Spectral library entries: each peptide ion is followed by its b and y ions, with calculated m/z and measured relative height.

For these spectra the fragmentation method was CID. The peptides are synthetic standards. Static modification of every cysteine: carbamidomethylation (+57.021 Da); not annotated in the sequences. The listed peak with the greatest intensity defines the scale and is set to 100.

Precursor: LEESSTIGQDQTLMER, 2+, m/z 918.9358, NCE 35
```
• 304.162 Th, 8 <y2>
• 372.177 Th, 7 <b3>
• 435.202 Th, 9 <y3>
• 459.209 Th, 5 <b4>
• 510.743 Th, 4 <y8++>
• 546.241 Th, 5 <b5>
• 548.286 Th, 9 <y4>
• 595.795 Th, 1 <y10++>
• 647.288 Th, 8 <b6>
• 649.334 Th, 11 <y5>
• 733.351 Th, 3 <y13++>
• 760.372 Th, 13 <b7>
• 777.392 Th, 8 <y6>
• 797.872 Th, 11 <y14++>
• 817.394 Th, 4 <b8>
• 862.394 Th, 3 <y15++>
• 892.419 Th, 33 <y7>
• 945.452 Th, 1 <b9>
• 1020.478 Th, 10 <y8>
• 1060.479 Th, 7 <b10>
• 1077.499 Th, 100 <y9>
• 1188.538 Th, 3 <b11>
• 1190.583 Th, 20 <y10>
• 1289.586 Th, 4 <b12>
• 1291.631 Th, 15 <y11>
• 1378.663 Th, 2 <y12>
• 1402.670 Th, 2 <b13>
• 1465.695 Th, 2 <y13>
• 1533.710 Th, 3 <b14>
```

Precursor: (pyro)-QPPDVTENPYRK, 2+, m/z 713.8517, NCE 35
```
• 209.092 Th, 2 <b2>
• 303.214 Th, 6 <y2>
• 306.145 Th, 3 <b3>
• 403.711 Th, 2 <y6++>
• 421.172 Th, 41 <b4>
• 454.235 Th, 5 <y7++>
• 466.277 Th, 4 <y3>
• 503.769 Th, 100 <y8++>
• 520.240 Th, 28 <b5>
• 563.330 Th, 77 <y4>
• 609.809 Th, 35 <y10++>
• 621.288 Th, 20 <b6>
• 640.799 Th, 1 <b11++>
• 677.373 Th, 64 <y5>
• 750.330 Th, 3 <b7>
• 806.416 Th, 38 <y6>
• 864.373 Th, 3 <b8>
• 907.463 Th, 92 <y7>
• 961.426 Th, 1 <b9>
• 1006.532 Th, 21 <y8>
• 1121.559 Th, 4 <y9>
• 1218.611 Th, 9 <y10>
• 1280.591 Th, 12 <b11>
```

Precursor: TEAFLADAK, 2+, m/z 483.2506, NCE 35
```
• 218.150 Th, 7 <y2>
• 231.098 Th, 45 <b2>
• 302.135 Th, 14 <b3>
• 333.177 Th, 5 <y3>
• 404.214 Th, 13 <y4>
• 449.203 Th, 6 <b4>
• 517.298 Th, 17 <y5>
• 562.287 Th, 4 <b5>
• 633.324 Th, 2 <b6>
• 664.366 Th, 26 <y6>
• 735.404 Th, 100 <y7>
• 748.351 Th, 6 <b7>
• 864.446 Th, 2 <y8>
```

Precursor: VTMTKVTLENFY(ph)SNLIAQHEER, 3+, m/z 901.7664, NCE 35
```
• 285.635 Th, 3 <y4++>
• 304.162 Th, 8 <y2>
• 330.691 Th, 2 <b6++>
• 332.164 Th, 1 <b3>
• 385.183 Th, 5 <y6++>
• 433.204 Th, 12 <y3>
• 441.725 Th, 7 <y7++>
• 498.267 Th, 4 <y8++>
• 555.289 Th, 3 <y9++>
• 559.300 Th, 2 <b10++>
• 561.307 Th, 8 <b5>
• 570.263 Th, 25 <y4>
• 598.805 Th, 8 <y10++>
• 632.834 Th, 3 <b11++>
• 660.375 Th, 16 <b6>
• 698.322 Th, 22 <y5>
• 720.319 Th, 8 <y11++>
• 754.349 Th, 6 <b12++>
• 761.423 Th, 12 <b7>
• 769.359 Th, 100 <y6>
• 793.854 Th, 8 <y12++>
• 797.865 Th, 2 <b13++>
• 850.875 Th, 17 <y13++>
• 854.886 Th, 4 <b14++>
• 874.507 Th, 11 <b8>
• 882.443 Th, 42 <y7>
• 911.428 Th, 6 <b15++>
• 915.396 Th, 5 <y14++>
• 967.970 Th, 2 <b16++>
• 971.938 Th, 10 <y15++>
• 995.527 Th, 12 <y8>
• 1003.549 Th, 11 <b9>
• 1022.462 Th, 32 <y16++>
• 1067.518 Th, 2 <b18++>
• 1071.996 Th, 25 <y17++>
• 1109.570 Th, 7 <y9>
• 1117.592 Th, 7 <b10>
• 1136.044 Th, 26 <y18++>
• 1186.568 Th, 8 <y19++>
• 1196.602 Th, 12 <y10>
• 1200.569 Th, 13 <b20++>
• 1252.088 Th, 7 <y20++>
• 1264.661 Th, 6 <b11>
• 1265.090 Th, 8 <b21++>
• 1302.612 Th, 2 <y21++>
• 1439.631 Th, 5 <y11>
• 1507.690 Th, 2 <b12>
• 1586.700 Th, 1 <y12>
• 1708.765 Th, 1 <b14>
• 1821.849 Th, 2 <b15>
• 1934.933 Th, 2 <b16>
```

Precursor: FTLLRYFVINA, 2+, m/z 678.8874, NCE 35
```
• 204.098 Th, 13 <y2>
• 249.123 Th, 2 <b2>
• 317.182 Th, 21 <y3>
• 362.207 Th, 1 <b3>
• 397.732 Th, 3 <b6++>
• 416.250 Th, 14 <y4>
• 475.292 Th, 3 <b4>
• 498.287 Th, 1 <y8++>
• 520.800 Th, 11 <b8++>
• 554.829 Th, 15 <y9++>
• 563.319 Th, 48 <y5>
• 577.342 Th, 34 <b9++>
• 605.353 Th, 11 <y10++>
• 631.393 Th, 11 <b5>
• 634.364 Th, 82 <b10++>
• 726.382 Th, 6 <y6>
• 794.456 Th, 11 <b6>
• 882.483 Th, 8 <y7>
• 941.524 Th, 50 <b7>
• 995.567 Th, 6 <y8>
• 1040.593 Th, 85 <b8>
• 1108.651 Th, 4 <y9>
• 1153.677 Th, 100 <b9>
```

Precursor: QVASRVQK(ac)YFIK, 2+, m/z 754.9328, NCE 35
```
• 228.134 Th, 3 <b2>
• 260.197 Th, 15 <y2>
• 299.171 Th, 3 <b3>
• 385.219 Th, 2 <b7++>
• 386.203 Th, 1 <b4>
• 407.265 Th, 31 <y3>
• 434.750 Th, 2 <y6++>
• 470.272 Th, 36 <b8++>
• 484.284 Th, 3 <y7++>
• 542.305 Th, 13 <b5>
• 551.804 Th, 69 <b9++>
• 562.335 Th, 2 <y8++>
• 570.329 Th, 40 <y4>
• 605.851 Th, 8 <y9++>
• 625.338 Th, 58 <b10++>
• 641.373 Th, 68 <b6>
• 681.880 Th, 20 <b11++>
• 690.904 Th, 23 <y11++>
• 740.434 Th, 33 <y5>
• 769.432 Th, 47 <b7>
• 868.493 Th, 13 <y6>
• 939.537 Th, 55 <b8>
• 967.561 Th, 16 <y7>
• 1102.600 Th, 76 <b9>
• 1123.662 Th, 3 <y8>
• 1210.694 Th, 6 <y9>
• 1249.669 Th, 100 <b10>
• 1281.731 Th, 17 <y10>
• 1362.753 Th, 92 <b11>
• 1380.800 Th, 7 <y11>
```

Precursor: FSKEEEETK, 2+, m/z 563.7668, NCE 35
```
• 235.108 Th, 6 <b2>
• 246.626 Th, 3 <b4++>
• 248.160 Th, 39 <y2>
• 318.148 Th, 4 <y5++>
• 363.203 Th, 10 <b3>
• 375.669 Th, 4 <b6++>
• 377.203 Th, 16 <y3>
• 440.190 Th, 2 <b7++>
• 446.717 Th, 100 <y7++>
• 490.233 Th, 54 <y8++>
• 492.245 Th, 19 <b4>
• 506.246 Th, 25 <y4>
• 621.288 Th, 12 <b5>
• 635.288 Th, 40 <y5>
• 750.330 Th, 22 <b6>
• 764.331 Th, 87 <y6>
• 879.373 Th, 36 <b7>
• 892.426 Th, 30 <y7>
• 979.458 Th, 9 <y8>
• 980.421 Th, 17 <b8>
```

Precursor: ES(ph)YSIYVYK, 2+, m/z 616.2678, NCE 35
```
• 310.176 Th, 39 <y2>
• 409.245 Th, 30 <y3>
• 468.247 Th, 2 <y7++>
• 572.308 Th, 100 <y4>
• 685.392 Th, 16 <y5>
• 772.424 Th, 21 <y6>
• 935.487 Th, 4 <y7>
```